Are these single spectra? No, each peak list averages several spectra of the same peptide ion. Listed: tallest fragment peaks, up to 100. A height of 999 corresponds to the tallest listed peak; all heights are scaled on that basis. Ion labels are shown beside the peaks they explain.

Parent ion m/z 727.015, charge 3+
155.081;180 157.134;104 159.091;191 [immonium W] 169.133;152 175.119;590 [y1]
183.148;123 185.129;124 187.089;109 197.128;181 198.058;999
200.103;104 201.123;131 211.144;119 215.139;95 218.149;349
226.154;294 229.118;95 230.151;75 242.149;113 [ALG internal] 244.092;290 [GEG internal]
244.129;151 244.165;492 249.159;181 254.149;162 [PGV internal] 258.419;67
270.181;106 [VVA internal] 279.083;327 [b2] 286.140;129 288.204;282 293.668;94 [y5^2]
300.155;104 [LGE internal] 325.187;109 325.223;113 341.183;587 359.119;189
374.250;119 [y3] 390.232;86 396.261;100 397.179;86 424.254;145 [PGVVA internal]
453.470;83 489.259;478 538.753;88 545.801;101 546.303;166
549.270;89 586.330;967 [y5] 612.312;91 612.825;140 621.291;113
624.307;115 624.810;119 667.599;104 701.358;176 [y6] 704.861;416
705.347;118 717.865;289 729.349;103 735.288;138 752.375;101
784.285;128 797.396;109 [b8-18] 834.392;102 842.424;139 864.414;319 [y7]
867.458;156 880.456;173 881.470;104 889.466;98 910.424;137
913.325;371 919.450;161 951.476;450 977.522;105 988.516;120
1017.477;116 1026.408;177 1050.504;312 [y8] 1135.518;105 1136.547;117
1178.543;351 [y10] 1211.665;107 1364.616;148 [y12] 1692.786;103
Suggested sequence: MM[+15.9949]PGVVALGEGAWYDPDAKR, probability 0.60; alternatively M[+15.9949]MPGVVALGEGAWYDPDAKR, probability 0.40
The doubt is over which residue is modified.

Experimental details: Sample species: Escherichia coli. Precursor fragmentation: HCD.